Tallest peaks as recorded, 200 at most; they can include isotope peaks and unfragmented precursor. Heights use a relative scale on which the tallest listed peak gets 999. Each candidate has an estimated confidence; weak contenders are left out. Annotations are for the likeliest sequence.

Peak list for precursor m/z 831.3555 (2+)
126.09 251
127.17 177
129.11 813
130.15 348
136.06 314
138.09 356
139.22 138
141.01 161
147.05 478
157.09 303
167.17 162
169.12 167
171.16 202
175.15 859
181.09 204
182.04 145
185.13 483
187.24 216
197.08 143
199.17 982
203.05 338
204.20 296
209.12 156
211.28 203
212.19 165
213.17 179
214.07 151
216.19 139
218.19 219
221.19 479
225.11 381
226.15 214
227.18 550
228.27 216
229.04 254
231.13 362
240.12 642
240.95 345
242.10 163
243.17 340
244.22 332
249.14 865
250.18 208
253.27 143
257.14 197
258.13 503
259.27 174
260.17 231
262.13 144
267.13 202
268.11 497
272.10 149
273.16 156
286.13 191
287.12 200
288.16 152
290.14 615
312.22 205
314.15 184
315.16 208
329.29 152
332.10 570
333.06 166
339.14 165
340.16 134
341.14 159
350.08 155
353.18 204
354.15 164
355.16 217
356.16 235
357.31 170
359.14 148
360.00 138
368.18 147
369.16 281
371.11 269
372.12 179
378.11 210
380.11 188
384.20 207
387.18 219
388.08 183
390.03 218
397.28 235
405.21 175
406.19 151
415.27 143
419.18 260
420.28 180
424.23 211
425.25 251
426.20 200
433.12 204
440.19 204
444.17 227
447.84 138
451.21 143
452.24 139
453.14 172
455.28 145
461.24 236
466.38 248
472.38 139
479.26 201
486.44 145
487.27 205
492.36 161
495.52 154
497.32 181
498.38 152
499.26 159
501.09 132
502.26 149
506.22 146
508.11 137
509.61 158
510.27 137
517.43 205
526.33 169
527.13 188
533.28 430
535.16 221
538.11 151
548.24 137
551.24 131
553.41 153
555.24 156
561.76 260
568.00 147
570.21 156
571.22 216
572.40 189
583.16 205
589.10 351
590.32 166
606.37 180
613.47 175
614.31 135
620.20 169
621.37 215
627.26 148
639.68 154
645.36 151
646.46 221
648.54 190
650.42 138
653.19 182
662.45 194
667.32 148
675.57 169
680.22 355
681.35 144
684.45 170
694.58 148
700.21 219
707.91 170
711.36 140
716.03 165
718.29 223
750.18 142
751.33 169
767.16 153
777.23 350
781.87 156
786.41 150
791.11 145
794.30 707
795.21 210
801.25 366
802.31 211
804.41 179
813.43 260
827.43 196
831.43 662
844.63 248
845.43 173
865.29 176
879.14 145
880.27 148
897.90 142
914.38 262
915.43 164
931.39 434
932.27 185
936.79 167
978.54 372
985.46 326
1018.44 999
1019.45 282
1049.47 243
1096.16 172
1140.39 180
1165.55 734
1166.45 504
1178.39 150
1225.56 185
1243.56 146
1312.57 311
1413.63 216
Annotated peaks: 157.09 y1-H2O, 175.15 y1, 221.19 a2, 231.13 b2-H2O, 249.14 b2, 273.16 y2-NH3, 290.14 y2, 332.10 b3-H2O, 350.08 b3, 419.18 y3, 479.26 b4-H2O, 497.32 b4, 533.28 y4, 680.22 y5, 681.35 y5 13C, 794.30 y6, 795.21 y6 13C, 931.39 y7, 932.27 y7 13C, 1018.44 y8, 1019.45 y8 13C, 1165.55 y9, 1166.45 y9 13C, 1225.56 b10-H2O, 1243.56 b10, 1312.57 y10, 1413.63 y11
Peptide call: M[+15.9949]TTFFSHNFNEDR
Estimated confidence: near certain
Not ruled out: nothing close
Backbone bonds with an ion: 11 of 12; Source protein: DmX-like protein 2 (Dmxl2, Q8BPN8); Neutral mass: 1660.696 Da; Residues the ladder does not order: M1-T2

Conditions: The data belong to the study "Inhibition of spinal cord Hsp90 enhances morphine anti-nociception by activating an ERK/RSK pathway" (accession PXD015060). Sample species: Mus musculus. Sample conditions: material: spinal cord lysate; extract: SDS-PAGE gel slice, in-gel trypsin digest. Instrument: Orbitrap Fusion Lumos. Low-resolution MS/MS; allow 0.5 m/z on fragment masses.